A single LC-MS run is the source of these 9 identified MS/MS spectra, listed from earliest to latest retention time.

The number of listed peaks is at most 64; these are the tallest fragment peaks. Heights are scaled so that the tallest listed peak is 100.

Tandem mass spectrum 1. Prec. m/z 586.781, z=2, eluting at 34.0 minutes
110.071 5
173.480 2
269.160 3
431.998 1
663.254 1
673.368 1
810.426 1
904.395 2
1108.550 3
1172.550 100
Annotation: 110.071 is immonium H, 269.160 is y2, 663.254 is b5, 673.368 is y5, 810.426 is y6, 904.395 is b7, 1172.550 is prec
Assignment: NM(+15.99)THYIQHL
Confidence in the match: high

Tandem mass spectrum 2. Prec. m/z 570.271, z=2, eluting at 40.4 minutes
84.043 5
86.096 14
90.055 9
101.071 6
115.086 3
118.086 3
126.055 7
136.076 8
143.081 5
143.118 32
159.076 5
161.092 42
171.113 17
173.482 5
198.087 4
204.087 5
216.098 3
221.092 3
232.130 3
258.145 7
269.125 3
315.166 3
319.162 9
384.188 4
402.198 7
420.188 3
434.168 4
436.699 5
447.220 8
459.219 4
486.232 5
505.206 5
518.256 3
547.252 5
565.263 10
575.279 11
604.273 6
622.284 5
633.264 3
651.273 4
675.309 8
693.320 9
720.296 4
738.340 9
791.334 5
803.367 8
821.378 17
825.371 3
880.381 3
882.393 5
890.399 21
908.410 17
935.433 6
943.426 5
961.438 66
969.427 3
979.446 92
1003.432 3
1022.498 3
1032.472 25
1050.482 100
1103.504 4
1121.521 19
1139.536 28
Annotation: 84.043 is immonium Q-NH3, 86.096 is immonium L/I, 90.055 is y1, 101.071 is immonium Q, 136.076 is immonium Y, 143.081 is y2-H2O, 143.118 is a2, 159.076 is internal-SA, 161.092 is y2, 171.113 is b2, 198.087 is internal-QS-H2O, 216.098 is internal-QS, 221.092 is internal-YG, 232.130 is y3, 258.145 is b3, 315.166 is b4, 319.162 is y4, 384.188 is b5-H2O, 402.198 is b5, 420.188 is internal-YGAQ, 447.220 is y5, 518.256 is y6, 547.252 is b6-H2O, 565.263 is b6, 575.279 is y7, 604.273 is b7-H2O, 622.284 is b7, 675.309 is b8-H2O, 693.320 is b8, 738.340 is y8, 803.367 is b9-H2O, 821.378 is b9, 825.371 is y9, 882.393 is y10, 890.399 is b10-H2O, 908.410 is b10, 961.438 is b11-H2O, 969.427 is y11, 979.446 is b11, 1032.472 is b12-H2O, 1050.482 is b12, 1139.536 is prec
Assignment: GLSGSYGAQSAAA
Confidence in the match: very high

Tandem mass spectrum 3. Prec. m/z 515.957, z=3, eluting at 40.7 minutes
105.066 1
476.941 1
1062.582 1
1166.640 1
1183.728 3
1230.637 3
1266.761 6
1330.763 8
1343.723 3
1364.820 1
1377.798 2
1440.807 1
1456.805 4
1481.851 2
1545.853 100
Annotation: 1166.640 is b10-CH4SO, 1183.728 is y10, 1230.637 is b10, 1266.761 is y11-CH4SO, 1330.763 is y11, 1343.723 is b11, 1440.807 is y12-H2O, 1456.805 is b12, 1545.853 is prec
Assignment: SQM(+15.99)AQRKIRDILA
Confidence in the match: high

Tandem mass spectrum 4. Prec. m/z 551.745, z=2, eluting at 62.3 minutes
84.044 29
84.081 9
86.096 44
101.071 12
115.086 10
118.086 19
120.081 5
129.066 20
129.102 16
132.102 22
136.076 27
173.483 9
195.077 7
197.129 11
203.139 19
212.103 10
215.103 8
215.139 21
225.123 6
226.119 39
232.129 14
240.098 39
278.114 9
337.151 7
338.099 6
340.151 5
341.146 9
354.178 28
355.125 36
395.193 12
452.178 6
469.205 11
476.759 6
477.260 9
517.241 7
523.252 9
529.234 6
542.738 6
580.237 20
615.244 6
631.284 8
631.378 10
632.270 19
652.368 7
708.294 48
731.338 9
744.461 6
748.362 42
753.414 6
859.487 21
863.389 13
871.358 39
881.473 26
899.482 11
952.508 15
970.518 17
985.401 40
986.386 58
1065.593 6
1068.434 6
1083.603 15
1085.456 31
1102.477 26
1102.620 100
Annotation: 84.044 is a1, 101.071 is immonium Q, 118.086 is y1, 136.076 is immonium Y, 212.103 is a2, 215.103 is y2-NH3, 232.129 is y2, 240.098 is b2, 338.099 is b3-NH3, 341.146 is internal-QDP, 354.178 is internal-PQQ, 355.125 is b3, 395.193 is y3, 452.178 is b4, 469.205 is internal-QDPQ, 517.241 is internal-PQQY, 523.252 is y4, 542.738 is prec-H2O++, 580.237 is b5, 631.284 is internal-PQQYN, 708.294 is b6, 731.338 is y6-NH3, 748.362 is y6, 863.389 is y7, 871.358 is b7, 985.401 is b8, 1102.477 is prec
Assignment: (-17.03)-QQDPQQYNV
Confidence in the match: very high
Looks chimeric with: ELDLKATQAL (2+), giving 132.102 is y1, 203.139 is y2, 631.378 is y6, 744.461 is y7, 859.487 is y8, 899.482 is b8, 970.518 is b9

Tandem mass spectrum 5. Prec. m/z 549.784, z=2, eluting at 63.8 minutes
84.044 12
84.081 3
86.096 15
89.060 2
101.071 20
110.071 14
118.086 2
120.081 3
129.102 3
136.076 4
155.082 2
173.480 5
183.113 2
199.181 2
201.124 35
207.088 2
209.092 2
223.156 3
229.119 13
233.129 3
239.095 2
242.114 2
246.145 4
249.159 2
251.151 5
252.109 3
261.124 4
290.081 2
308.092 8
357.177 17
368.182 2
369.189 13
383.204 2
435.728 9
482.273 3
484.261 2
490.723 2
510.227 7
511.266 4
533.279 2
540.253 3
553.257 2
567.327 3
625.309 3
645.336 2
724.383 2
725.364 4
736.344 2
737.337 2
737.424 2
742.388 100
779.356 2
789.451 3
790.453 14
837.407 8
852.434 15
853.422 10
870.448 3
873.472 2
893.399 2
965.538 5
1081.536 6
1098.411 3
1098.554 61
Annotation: 84.044 is immonium Q-NH3, 86.096 is immonium L/I, 101.071 is immonium Q, 110.071 is immonium H, 118.086 is y1, 136.076 is immonium Y, 201.124 is a2, 223.156 is internal-LH-CO, 229.119 is b2, 233.129 is y4-NH3++, 251.151 is internal-LH, 252.109 is internal-HN, 261.124 is internal-PY, 357.177 is b3, 369.189 is y3, 435.728 is y7++, 482.273 is y4, 511.266 is internal-PYLH, 625.309 is internal-PYLHN, 645.336 is y5, 725.364 is y6-NH3, 742.388 is y6, 853.422 is y7-NH3, 870.448 is y7, 1098.554 is prec
Assignment: DLQPYLHNV
Confidence in the match: very high

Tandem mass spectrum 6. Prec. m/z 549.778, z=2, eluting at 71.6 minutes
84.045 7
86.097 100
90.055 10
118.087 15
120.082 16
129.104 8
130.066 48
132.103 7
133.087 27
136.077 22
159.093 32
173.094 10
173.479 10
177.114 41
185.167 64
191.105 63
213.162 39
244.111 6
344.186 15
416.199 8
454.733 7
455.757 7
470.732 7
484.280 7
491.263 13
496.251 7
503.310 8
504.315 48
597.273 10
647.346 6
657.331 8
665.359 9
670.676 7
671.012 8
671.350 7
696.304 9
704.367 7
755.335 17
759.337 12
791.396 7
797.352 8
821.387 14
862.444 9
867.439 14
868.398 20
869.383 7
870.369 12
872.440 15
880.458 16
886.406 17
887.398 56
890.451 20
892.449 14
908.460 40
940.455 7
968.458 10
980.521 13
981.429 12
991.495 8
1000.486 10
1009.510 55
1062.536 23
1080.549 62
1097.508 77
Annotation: 86.097 is immonium L/I, 90.055 is y1, 136.077 is immonium Y, 159.093 is immonium W, 173.094 is y2-H2O, 185.167 is a2, 191.105 is y2, 213.162 is b2, 244.111 is internal-GW, 416.199 is y4-H2O, 484.280 is b5-H2O, 597.273 is y5, 647.346 is b6-H2O, 665.359 is b6, 704.367 is b7-H2O, 868.398 is y8-H2O, 886.406 is y8, 890.451 is b8-H2O, 908.460 is b8, 991.495 is b9-H2O, 1009.510 is b9
Assignment: IVTSTYGWTA
Confidence in the match: very high

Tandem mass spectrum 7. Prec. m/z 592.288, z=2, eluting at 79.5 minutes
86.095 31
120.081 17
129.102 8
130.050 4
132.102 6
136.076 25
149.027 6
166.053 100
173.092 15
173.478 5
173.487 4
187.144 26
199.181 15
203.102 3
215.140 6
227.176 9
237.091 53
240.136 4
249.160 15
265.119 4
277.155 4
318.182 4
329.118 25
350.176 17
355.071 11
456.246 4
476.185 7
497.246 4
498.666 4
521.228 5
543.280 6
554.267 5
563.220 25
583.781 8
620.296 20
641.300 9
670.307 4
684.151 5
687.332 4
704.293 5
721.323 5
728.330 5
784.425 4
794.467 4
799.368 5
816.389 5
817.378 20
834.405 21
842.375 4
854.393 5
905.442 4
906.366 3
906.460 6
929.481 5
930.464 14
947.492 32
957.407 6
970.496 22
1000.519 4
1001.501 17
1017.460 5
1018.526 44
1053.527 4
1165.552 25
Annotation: 86.095 is immonium L/I, 120.081 is immonium F, 166.053 is y1, 173.092 is y2-CH4SO, 199.181 is a2, 227.176 is b2, 237.091 is y2, 318.182 is internal-GFL, 350.176 is y3, 456.246 is b4, 497.246 is y4, 543.280 is b5, 554.267 is y5, 583.781 is prec-NH3++, 641.300 is y6, 670.307 is b7-NH3, 687.332 is b7, 728.330 is y7, 816.389 is b8-H2O, 817.378 is b8-NH3, 834.405 is b8, 842.375 is y8, 929.481 is b9-H2O, 930.464 is b9-NH3, 947.492 is b9, 957.407 is y9, 1000.519 is b10-H2O, 1001.501 is b10-NH3, 1018.526 is b10
Assignment: LLDNSSGFLAM(+15.99)
Confidence in the match: very high

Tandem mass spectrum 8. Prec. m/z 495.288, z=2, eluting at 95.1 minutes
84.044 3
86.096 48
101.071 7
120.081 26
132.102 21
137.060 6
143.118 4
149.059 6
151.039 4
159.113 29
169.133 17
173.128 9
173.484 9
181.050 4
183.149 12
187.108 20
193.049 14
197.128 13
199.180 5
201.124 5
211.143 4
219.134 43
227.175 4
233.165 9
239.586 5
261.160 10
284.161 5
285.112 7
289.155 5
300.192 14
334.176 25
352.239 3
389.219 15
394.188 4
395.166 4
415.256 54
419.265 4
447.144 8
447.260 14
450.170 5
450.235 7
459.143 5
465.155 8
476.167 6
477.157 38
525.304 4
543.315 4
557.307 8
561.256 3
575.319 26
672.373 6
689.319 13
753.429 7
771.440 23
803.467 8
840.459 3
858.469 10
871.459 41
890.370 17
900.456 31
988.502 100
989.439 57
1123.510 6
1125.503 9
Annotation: 84.044 is immonium Q-NH3, 86.096 is immonium L/I, 101.071 is immonium Q, 120.081 is immonium F, 132.102 is y1, 159.113 is a2, 169.133 is internal-PV-CO, 187.108 is b2, 197.128 is internal-PV, 201.124 is y2-H2O, 219.134 is y2, 233.165 is internal-FL-CO, 261.160 is internal-FL, 284.161 is internal-PVS, 300.192 is y3-H2O, 334.176 is b3, 389.219 is internal-FLQ, 415.256 is y4, 419.265 is a4, 447.260 is b4, 525.304 is y5-H2O, 543.315 is y5, 557.307 is b5-H2O, 575.319 is b5, 672.373 is b6, 753.429 is b7-H2O, 771.440 is b7, 803.467 is y7, 840.459 is b8-H2O, 858.469 is b8
Assignment: SVFLQPVSL
Confidence in the match: very high

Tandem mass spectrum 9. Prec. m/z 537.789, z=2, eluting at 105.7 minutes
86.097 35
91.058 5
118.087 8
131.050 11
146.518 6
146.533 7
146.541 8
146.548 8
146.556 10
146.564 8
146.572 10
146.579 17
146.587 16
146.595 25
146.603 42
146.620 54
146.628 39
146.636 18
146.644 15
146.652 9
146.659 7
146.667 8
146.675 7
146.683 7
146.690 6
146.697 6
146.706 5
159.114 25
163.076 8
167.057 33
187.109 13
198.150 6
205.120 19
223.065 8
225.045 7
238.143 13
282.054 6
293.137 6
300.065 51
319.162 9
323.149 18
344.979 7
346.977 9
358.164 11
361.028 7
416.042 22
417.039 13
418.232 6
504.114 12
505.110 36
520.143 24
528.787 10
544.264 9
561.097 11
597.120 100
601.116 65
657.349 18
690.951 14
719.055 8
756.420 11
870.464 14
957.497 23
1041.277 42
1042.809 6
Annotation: 86.097 is immonium L/I, 118.087 is y1, 159.114 is a2, 187.109 is b2, 205.120 is y2, 319.162 is y3, 418.232 is y4, 528.787 is prec-H2O++, 544.264 is b5, 657.349 is b6, 756.420 is b7, 870.464 is b8, 957.497 is b9
Assignment: SVLEDIVNSV
Confidence in the match: very high

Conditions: Organism(s): Homo sapiens. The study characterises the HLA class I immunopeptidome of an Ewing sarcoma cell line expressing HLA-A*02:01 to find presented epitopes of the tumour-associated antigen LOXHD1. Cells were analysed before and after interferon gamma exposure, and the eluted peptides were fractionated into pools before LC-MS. Conditions of this sample: run type: fraction series; strain: SK-N-MC expressing HLA-A*02:01; material: cells; health: Ewing sarcoma; treatment: untreated; extract: HLA class I peptides (bb7.2 immunoprecipitation); fraction: 10. Enzyme: none (no digestion step). Source instrument: Orbitrap Fusion.